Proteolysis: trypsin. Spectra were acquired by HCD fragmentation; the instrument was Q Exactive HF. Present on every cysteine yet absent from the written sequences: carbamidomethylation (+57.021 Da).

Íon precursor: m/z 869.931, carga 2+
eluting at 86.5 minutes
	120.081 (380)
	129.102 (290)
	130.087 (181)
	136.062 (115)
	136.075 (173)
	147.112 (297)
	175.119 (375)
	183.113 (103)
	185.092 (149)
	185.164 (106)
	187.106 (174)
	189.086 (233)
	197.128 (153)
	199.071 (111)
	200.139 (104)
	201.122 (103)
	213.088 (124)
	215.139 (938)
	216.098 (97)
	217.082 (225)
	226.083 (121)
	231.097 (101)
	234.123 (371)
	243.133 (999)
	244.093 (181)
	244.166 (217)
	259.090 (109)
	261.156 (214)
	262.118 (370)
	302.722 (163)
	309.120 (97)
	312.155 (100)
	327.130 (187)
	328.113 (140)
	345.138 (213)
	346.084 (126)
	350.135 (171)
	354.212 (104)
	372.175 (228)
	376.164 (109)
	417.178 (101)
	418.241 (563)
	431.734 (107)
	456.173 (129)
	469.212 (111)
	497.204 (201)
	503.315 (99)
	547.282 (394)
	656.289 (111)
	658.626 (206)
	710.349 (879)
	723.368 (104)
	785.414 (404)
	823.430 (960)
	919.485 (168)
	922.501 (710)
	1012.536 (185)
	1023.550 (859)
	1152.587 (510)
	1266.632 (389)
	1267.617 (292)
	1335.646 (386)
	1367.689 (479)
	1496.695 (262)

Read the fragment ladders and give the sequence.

The precursor has m/z 869.931 and charge 2+, which gives a neutral mass of 1737.847 Da.

Starting from water plus a proton (19.018), the y series reads from the C-terminus:
y1 175.119: +156.101 = R
y 418.241: +243.122 = a mass that would fit D + K, or R + S
y 547.282: +129.041 = E
y 710.349: +163.067 = Y
y 823.430: +113.081 = L/I
y 922.501: +99.071 = V
y 1023.550: +101.049 = T
y 1152.587: +129.037 = E
y 1266.632: +114.045 = N
y 1367.689: +101.057 = T
From the final y ion to the full peptide (MH+): 371.17 = a gap (residues unknown)

b ions: N-terminus first, starting mass one proton (1.007):
b2 243.133: +242.126 = a mass that would fit E + L/I, or K + N
b3 372.175: +129.042 = E

Together the steps give {242.126}ETNETVLYE{243.122}R, with each open stretch written as its mass. Leu and Ile weigh the same, so both are written L.

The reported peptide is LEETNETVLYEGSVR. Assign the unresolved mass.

The gap of 242.126 is LE, calculated 242.127.
The gap of 243.122 is GSV, calculated 243.122.
The peptide's calculated mass is 1737.842 Da.

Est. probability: 0.99
Matched peaks:
| m/z | ion |
|---|---|
| 175.119 | y1+ |
| 418.241 | y4+ |
| 547.282 | y5+ |
| 710.349 | y6+ |
| 823.430 | y7+ |
| 922.501 | y8+ |
| 1023.550 | y9+ |
| 1152.587 | y10+ |
| 1266.632 | y11+ |
| 1367.689 | y12+ |
| 243.133 | b2+ |
| 372.175 | b3+ |
| 215.139 | a2+ |
| 183.113 | int TV-H2O |
| 187.106 | int SV |
| 201.122 | int TV |
| 213.088 | int ET-H2O |
| 216.098 | int TN |
| 226.083 | int NE-H2O |
| 231.097 | int ET |
| 244.093 | int NE |
| 259.090 | int EE |
| 327.130 | int ETN-H2O |
| 345.138 | int ETN |
| 350.135 | int YEG |
| 136.075 | Y immonium |